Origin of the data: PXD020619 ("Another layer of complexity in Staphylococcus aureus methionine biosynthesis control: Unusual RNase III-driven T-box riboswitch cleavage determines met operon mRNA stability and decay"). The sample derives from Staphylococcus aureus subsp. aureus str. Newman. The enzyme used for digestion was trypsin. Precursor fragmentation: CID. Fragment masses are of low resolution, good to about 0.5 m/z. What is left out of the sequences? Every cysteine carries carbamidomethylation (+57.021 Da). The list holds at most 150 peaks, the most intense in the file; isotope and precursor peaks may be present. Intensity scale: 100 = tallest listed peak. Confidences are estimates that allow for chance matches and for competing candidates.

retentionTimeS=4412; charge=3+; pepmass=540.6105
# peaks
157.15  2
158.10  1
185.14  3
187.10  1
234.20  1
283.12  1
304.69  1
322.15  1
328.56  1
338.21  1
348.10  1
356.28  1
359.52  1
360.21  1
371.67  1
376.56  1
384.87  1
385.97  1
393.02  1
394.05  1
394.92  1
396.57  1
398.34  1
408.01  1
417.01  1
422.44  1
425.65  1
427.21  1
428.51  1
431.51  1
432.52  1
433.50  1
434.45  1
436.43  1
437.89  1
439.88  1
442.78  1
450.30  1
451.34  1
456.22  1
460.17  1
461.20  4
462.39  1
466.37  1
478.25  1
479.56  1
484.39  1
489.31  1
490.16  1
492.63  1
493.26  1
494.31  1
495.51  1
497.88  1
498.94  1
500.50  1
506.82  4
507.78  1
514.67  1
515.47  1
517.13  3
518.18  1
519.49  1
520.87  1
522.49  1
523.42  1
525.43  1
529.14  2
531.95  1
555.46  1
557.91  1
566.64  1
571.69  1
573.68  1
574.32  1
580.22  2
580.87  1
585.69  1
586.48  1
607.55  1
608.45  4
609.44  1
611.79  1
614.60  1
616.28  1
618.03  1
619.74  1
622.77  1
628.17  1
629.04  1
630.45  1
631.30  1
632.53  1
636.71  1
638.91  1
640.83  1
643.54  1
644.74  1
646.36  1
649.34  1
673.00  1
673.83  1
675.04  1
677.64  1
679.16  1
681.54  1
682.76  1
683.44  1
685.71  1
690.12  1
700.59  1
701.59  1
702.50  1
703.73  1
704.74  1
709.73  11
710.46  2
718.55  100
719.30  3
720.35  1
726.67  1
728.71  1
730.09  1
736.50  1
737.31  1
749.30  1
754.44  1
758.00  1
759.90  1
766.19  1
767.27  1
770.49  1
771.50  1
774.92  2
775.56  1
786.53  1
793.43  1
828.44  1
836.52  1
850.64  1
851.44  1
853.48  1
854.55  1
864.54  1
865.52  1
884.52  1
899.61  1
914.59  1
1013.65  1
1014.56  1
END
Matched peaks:
185.14  b2
461.20  y4
462.39  y4 isotope
506.82  b9++
517.13  y13+++
608.45  y5
609.44  y5 isotope
709.73  y12-H2O++ or y12-NH3++
718.55  y12++
719.30  y6-NH3
720.35  y6-NH3 isotope
774.92  y13++
Interpretation: ALGNHIYN(+0.98)QFINSK [about even, 45%]; or ALGNHIYNQ(+0.98)FINSK [less likely, 35%]; or ALGN(+0.98)HIYNQFINSK [less likely, 15%]
Neutral mass: 1618.810 Da